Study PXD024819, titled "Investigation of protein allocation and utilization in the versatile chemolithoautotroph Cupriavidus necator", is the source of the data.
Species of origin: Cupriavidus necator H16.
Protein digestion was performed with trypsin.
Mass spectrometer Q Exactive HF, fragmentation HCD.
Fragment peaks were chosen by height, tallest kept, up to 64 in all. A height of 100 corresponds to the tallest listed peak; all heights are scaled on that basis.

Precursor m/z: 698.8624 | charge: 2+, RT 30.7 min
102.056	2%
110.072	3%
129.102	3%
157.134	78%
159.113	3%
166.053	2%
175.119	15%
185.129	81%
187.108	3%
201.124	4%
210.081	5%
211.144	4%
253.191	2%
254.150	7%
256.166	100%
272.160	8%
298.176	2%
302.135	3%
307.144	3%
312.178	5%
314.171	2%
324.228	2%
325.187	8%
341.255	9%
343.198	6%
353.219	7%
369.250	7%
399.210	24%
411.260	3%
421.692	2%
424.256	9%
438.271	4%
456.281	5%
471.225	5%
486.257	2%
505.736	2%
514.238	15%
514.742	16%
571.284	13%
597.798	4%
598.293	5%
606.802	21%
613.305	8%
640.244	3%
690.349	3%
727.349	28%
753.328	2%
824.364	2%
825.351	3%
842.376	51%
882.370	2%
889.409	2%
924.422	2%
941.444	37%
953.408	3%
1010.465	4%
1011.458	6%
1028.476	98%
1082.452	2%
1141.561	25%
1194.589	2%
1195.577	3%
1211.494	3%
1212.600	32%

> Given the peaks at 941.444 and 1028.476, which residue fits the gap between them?
The two peaks differ by 87.032; this matches serine (S), residue mass 87.032.

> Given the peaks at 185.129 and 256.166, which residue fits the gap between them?
Gap: 71.037 | Match: alanine (A) | Residue mass: 71.037

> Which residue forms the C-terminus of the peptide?
Arginine (R)

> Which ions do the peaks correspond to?
175.119 y(1) +R
312.178 y(2) +H
399.210 y(3) +S
514.238 y(4) +D
613.305 y(5) +V
727.349 y(6) +N
842.376 y(7) +D
421.692 y(7)(2+)
941.444 y(8) +V
471.225 y(8)(2+)
1028.476 y(9) +S
514.742 y(9)(2+)
1141.561 y(10) +L
571.284 y(10)(2+)
1212.600 y(11) +A
606.802 y(11)(2+)
185.129 b(2) +AI
256.166 b(3) +A
369.250 b(4) +L
456.281 b(5) +S
824.364 y(7)-18
825.351 y(7)-17
924.422 y(8)-17
1010.465 y(9)-18
1011.458 y(9)-17
505.736 y(9)-18(2+)
1194.589 y(11)-18
1195.577 y(11)-17
597.798 y(11)-18(2+)
598.293 y(11)-17(2+)
438.271 b(5)-18
157.134 a(2)
341.255 a(4)
690.349 prec-17(2+)
159.113 internal-SV-28
187.108 internal-SV
201.124 internal-LS
254.150 internal-ALS-18
272.160 internal-ALS
302.135 internal-SVD
110.072 H immonium

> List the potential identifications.
AIALSVDNVDSHR, firm, 99%